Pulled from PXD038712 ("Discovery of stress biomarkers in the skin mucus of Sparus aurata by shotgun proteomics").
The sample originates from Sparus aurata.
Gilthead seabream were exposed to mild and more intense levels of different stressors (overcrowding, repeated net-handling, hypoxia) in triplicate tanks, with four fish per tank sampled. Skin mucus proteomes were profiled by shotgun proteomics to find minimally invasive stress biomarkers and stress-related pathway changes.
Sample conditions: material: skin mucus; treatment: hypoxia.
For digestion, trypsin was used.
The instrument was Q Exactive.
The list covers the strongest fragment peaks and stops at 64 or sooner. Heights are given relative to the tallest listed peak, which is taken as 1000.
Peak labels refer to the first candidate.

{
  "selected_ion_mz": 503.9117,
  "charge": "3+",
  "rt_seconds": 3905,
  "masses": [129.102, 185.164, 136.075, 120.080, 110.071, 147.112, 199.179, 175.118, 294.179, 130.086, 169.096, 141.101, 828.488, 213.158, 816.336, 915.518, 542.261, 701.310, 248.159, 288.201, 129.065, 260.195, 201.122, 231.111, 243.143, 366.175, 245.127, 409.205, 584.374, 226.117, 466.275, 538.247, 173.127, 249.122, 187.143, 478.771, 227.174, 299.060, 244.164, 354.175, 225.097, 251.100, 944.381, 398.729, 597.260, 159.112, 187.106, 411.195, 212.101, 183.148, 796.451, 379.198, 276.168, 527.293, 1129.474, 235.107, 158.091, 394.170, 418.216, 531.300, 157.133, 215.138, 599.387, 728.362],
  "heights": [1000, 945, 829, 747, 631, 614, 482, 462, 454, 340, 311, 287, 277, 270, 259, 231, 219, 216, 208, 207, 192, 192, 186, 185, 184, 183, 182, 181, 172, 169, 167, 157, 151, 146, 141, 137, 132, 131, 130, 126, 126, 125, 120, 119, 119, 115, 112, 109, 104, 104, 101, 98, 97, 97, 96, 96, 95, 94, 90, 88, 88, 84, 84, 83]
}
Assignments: 120.08 Imm-F, 129.10 y1-H2O, 130.09 y1-NH3, 136.08 Imm-Y, 147.11 y1, 185.16 a2, 213.16 b2, 226.12 internal PAG, 276.17 y2-H2O, 294.18 y2, 354.18 internal PAGQ, 409.21 y3, 411.20 internal PAGQG, 538.25 y4, 701.31 y5, 816.34 y6, 1129.47 y10
Best candidate: IVPAGQGADYEDFK
Match probability: 99%
Chemical formula: C68H100N16O23; Monoisotopic mass: 1508.7147 Da; Share of listed intensity explained: 45%; Bonds covered: 8 of 13; Protein: Coactosin-like protein (COTL1, A0A671UQZ4); Protein positions: 36-49; Species: Sparus aurata; Precursor neutral mass: 1508.713 Da